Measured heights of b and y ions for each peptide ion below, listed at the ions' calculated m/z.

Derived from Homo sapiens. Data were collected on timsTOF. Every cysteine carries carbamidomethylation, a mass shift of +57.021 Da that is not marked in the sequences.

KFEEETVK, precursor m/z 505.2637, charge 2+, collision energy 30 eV
246.181 / 23.0% y2,
276.171 / 23.0% b2,
347.229 / 23.0% y3,
405.213 / 11.5% b3,
476.271 / 67.7% y4,
534.256 / 5.1% b4,
605.314 / 22.1% y5,
663.298 / 11.1% b5,
734.357 / 61.5% y6,
764.346 / 37.8% b6,
863.415 / 15.7% b7,
881.425 / 100.0% y7

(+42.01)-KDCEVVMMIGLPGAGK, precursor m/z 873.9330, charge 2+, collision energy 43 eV
204.134 / 68.8% y2,
275.171 / 9.8% y3,
332.193 / 43.4% y4,
429.246 / 100.0% y5,
542.330 / 44.3% y6,
599.351 / 98.3% y7,
712.435 / 67.2% y8,
773.350 / 44.3% b6,
843.476 / 43.4% y9,
904.390 / 30.3% b7,
1172.653 / 33.6% y12

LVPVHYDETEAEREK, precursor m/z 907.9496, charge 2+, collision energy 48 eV
432.257 / 79.0% y3,
546.340 / 41.0% b5,
632.336 / 81.0% y5,
709.403 / 69.0% b6,
761.379 / 35.0% y6,
824.430 / 62.0% b7,
862.427 / 41.0% y7,
991.469 / 48.0% y8,
1106.496 / 100.0% y9,
1183.563 / 51.0% b10,
1269.559 / 23.0% y10,
1406.618 / 10.0% y11

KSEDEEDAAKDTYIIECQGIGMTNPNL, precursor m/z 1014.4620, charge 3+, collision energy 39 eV
246.145 / 72.2% y2,
343.198 / 100.0% y3,
457.241 / 50.3% y4,
558.288 / 32.0% y5,
609.760 / 47.9% b11^2,
660.284 / 43.2% b12^2,
741.815 / 49.7% b13^2,
746.350 / 62.1% y7,
798.357 / 50.9% b14^2,
833.316 / 29.0% b7,
854.899 / 27.2% b15^2,
904.353 / 24.9% b8,
916.456 / 22.5% y9,
919.421 / 88.8% b16^2,
999.436 / 62.7% b17^2,
1044.514 / 49.1% y10,
1063.465 / 35.5% b18^2,
1103.485 / 32.0% b10,
1105.035 / 31.4% y20^2,
1148.518 / 37.9% b20^2,
1177.029 / 55.0% b21^2,
1204.545 / 50.3% y11,
1242.549 / 56.2% b22^2,
1333.588 / 28.4% y12,
1350.094 / 15.4% b24^2,
1455.642 / 37.3% b26^2

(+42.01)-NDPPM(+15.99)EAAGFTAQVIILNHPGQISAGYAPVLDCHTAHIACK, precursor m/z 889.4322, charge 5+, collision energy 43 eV
307.143 / 22.9% y2,
378.181 / 11.4% y3,
491.265 / 3.9% y4,
549.253 / 23.9% y9^2,
606.766 / 25.4% y10^2,
628.324 / 50.0% y5,
663.308 / 50.7% y11^2,
699.361 / 25.4% y6,
712.842 / 46.1% y12^2,
761.369 / 100.0% y13^2,
796.887 / 37.1% y14^2,
800.408 / 35.4% y7,
878.419 / 42.1% y15^2,
906.930 / 28.6% y16^2,
937.467 / 17.5% y8,
942.448 / 40.4% y17^2,
985.964 / 40.4% y18^2,
1039.504 / 28.9% b19^2,
1042.506 / 35.4% y19^2,
1097.498 / 28.9% y9,
1116.541 / 13.2% b21^2,
1135.046 / 15.4% y21^2,
1183.573 / 18.6% y22^2,
1212.525 / 19.3% y10,
1280.629 / 9.6% b24^2,
1365.666 / 30.7% y25^2,
1521.730 / 13.9% y13

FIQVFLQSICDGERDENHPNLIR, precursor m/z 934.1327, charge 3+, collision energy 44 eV
261.160 / 38.8% b2,
389.218 / 42.9% b3,
488.287 / 100.0% b4,
612.383 / 19.8% y5,
635.355 / 50.4% b5,
725.363 / 45.5% y12^2,
748.439 / 18.7% b6,
749.442 / 15.3% y6,
847.422 / 34.0% b14^2,
862.892 / 24.3% y14^2,
876.498 / 7.8% b7,
919.434 / 44.0% y15^2,
962.950 / 47.0% y16^2,
1026.979 / 64.2% y17^2,
1083.521 / 32.1% y18^2,
1095.008 / 22.4% b18^2,
1157.056 / 46.6% y19^2,
1200.556 / 9.3% b20^2,
1206.590 / 15.7% y20^2,
1270.619 / 12.3% y21^2,
1327.161 / 25.4% y22^2

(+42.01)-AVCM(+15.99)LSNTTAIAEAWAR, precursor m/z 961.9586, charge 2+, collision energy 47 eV
432.235 / 82.3% y3,
503.272 / 51.3% y4,
632.315 / 62.0% y5,
703.352 / 41.6% y6,
720.305 / 36.3% b6,
816.436 / 28.3% y7,
887.473 / 71.7% y8,
935.396 / 40.7% b8,
988.521 / 100.0% y9,
1089.569 / 72.6% y10,
1203.612 / 68.2% y11,
1290.644 / 40.7% y12,
1291.602 / 57.5% b12,
1403.728 / 19.5% y13

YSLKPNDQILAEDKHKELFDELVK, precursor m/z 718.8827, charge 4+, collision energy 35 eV
629.346 / 57.0% y10^2,
815.428 / 100.0% y13^2,
850.946 / 33.1% y14^2,
907.488 / 94.4% y15^2,
940.997 / 6.3% b16^2,
946.463 / 57.8% b8,
964.030 / 29.6% y16^2,
992.530 / 49.3% y8,
1028.060 / 85.2% y17^2,
1191.121 / 55.6% y20^2,
1257.684 / 71.1% y10

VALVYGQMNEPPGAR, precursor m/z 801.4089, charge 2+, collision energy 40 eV
171.113 / 14.3% b2,
284.197 / 50.7% b3,
303.178 / 7.5% y3,
383.265 / 4.3% b4,
400.230 / 13.0% y4,
497.283 / 100.0% y5,
546.329 / 18.5% b5,
603.350 / 10.6% b6,
626.326 / 23.4% y6,
731.409 / 10.7% b7,
740.369 / 26.4% y7,
862.449 / 5.2% b8,
871.409 / 26.1% y8,
999.468 / 18.0% y9,
1056.489 / 34.7% y10,
1105.535 / 13.9% b10,
1202.587 / 3.0% b11,
1219.552 / 37.8% y11,
1318.621 / 1.9% y12,
1431.705 / 6.3% y13

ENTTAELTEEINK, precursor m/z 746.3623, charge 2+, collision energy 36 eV
244.093 / 58.6% b2,
345.140 / 42.3% b3,
646.268 / 100.0% b6,
733.373 / 8.7% y6,
846.457 / 52.9% y7,
975.499 / 51.9% y8,
1046.536 / 48.1% y9

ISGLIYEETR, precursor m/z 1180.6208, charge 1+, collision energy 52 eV
276.167 / 100.0% y2,
405.209 / 72.9% y3,
484.313 / 35.6% b5,
647.376 / 61.0% b6,
923.483 / 50.8% y7